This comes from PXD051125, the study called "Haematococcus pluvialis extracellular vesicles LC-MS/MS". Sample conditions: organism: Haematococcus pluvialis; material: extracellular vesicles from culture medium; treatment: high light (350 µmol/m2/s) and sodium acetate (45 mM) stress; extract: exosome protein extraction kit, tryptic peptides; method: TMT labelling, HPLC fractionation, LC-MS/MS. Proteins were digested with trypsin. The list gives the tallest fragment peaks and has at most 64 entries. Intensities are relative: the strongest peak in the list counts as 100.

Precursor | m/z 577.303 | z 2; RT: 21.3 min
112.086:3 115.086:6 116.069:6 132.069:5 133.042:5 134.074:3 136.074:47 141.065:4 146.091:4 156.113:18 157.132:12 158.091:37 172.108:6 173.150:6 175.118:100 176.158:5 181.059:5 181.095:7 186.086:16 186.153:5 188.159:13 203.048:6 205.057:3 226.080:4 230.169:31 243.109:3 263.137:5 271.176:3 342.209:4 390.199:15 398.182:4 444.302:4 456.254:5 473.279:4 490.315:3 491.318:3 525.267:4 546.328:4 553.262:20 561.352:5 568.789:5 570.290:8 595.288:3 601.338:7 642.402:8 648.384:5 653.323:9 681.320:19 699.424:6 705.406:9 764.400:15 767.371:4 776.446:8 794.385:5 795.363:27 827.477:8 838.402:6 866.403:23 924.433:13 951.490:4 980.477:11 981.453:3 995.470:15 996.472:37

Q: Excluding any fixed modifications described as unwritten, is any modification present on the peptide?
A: Yes, this peptide carries a TMT 6/10/11-plex tag on the N-terminus and carbamidomethylation on C1.

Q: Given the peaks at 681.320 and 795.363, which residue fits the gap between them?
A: The interval measures 114.043 and matches asparagine (N), residue mass 114.043.

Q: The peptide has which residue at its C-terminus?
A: Arginine, i.e. R.

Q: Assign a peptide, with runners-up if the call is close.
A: [TMT6plex]-C[Carbamidomethyl]YQNALR (prob. 99%)

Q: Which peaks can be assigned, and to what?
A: 175.118 y1, 136.074 imm Y, 158.091 y1-NH3, 230.169 cleaved tag, 795.363 b4, 866.403 b5, 553.262 b2, 681.320 b3, 186.086 int. NA, 764.400 y6, 390.199 b1, 653.323 a3, 601.338 y5, 838.402 a5, 133.042 imm C(cam), 568.789 prec-NH3^2+, 456.254 y4-NH3, 525.267 a2, 473.279 y4, 767.371 a4, 342.209 y3-NH3, 112.086 imm R-NH3, 271.176 y2-NH3, 243.109 int. QN

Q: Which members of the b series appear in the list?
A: b1, b2, b3, b4 and b5.